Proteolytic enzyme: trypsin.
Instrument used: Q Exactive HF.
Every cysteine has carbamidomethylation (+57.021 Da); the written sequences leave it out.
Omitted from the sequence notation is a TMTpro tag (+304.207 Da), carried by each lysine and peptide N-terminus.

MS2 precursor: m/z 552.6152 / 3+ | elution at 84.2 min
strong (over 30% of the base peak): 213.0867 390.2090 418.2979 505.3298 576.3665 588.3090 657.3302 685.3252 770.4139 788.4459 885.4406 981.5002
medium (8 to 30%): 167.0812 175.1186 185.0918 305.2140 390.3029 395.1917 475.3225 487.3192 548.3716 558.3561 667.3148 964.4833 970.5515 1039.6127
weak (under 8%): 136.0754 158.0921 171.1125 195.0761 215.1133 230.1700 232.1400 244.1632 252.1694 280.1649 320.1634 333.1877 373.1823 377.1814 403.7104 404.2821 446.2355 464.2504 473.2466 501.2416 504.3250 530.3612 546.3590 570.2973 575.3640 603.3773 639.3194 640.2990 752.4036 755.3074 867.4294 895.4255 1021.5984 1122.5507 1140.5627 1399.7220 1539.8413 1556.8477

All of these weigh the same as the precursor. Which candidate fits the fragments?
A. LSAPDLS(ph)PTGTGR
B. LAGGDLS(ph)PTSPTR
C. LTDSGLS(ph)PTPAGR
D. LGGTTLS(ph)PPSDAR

Choice A, LSAPDLS(ph)PTGTGR.

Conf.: high, 99%
Assigned peaks: y1-NH3 (158.0921); y1 (175.1186); int PD-CO (185.0918); int PD (213.0867); y2-NH3 (215.1133); y2 (232.1400); cleaved tag (305.2140); y3 (333.1877); y4-NH3 (373.1823); y4 (390.2090); a1 (390.3029); b1 (418.2979); y5-H2O (473.2466); b2-H2O (487.3192); b2 (505.3298); a3 (548.3716); b3-H2O (558.3561); y6-H2O (570.2973); b3 (576.3665); y6 (588.3090); y7-H3PO4 (657.3302); y7 (755.3074); y8-H3PO4 (770.4139); b5 (788.4459); y9-H3PO4 (885.4406); b7-H3PO4 (970.5515); y12-H3PO4 (1140.5627)